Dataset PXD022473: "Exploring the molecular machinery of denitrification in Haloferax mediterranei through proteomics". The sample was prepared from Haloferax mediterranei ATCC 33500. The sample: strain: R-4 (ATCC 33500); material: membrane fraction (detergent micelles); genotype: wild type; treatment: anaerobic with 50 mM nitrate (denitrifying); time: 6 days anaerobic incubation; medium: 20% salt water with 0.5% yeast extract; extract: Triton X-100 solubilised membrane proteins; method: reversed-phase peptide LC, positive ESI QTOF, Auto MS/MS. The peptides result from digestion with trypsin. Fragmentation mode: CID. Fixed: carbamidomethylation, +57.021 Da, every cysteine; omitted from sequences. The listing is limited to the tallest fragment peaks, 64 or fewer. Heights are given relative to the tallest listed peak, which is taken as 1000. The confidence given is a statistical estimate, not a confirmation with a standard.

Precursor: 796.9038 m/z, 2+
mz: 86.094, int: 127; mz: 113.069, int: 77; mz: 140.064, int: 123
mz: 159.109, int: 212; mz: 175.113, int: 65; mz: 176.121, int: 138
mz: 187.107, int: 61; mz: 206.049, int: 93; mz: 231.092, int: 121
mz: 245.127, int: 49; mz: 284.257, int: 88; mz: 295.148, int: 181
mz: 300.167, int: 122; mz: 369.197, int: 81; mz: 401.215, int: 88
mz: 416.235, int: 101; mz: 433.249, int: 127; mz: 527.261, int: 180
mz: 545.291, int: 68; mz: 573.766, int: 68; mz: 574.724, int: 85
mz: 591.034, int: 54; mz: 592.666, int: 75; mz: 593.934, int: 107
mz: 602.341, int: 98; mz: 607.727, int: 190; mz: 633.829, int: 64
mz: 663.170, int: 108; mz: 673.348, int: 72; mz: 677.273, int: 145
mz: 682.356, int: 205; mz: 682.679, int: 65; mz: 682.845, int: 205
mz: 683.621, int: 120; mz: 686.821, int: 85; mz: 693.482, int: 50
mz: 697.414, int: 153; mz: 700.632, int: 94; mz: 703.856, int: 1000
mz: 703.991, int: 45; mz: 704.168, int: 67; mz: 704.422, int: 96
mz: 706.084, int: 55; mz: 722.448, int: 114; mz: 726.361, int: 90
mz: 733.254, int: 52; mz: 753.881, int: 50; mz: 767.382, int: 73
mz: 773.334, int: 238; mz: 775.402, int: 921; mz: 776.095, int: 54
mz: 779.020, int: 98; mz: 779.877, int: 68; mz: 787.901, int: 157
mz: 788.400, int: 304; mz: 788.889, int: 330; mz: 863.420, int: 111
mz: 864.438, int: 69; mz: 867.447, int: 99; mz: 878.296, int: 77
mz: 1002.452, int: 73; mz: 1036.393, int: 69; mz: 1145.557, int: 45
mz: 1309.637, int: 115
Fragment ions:
- b2, 187.11
- y2-NH3, 295.15
- y3, 369.20
- y12^2, 703.86
- y7, 726.36
- parent-H2O^2, 787.90
- parent-NH3^2, 788.40
- y8, 863.42
- b7, 867.45
- y10-NH3, 1145.56
- y11, 1309.64
Leading candidate: SVPFK(carb)QHNSGVGHR, 35%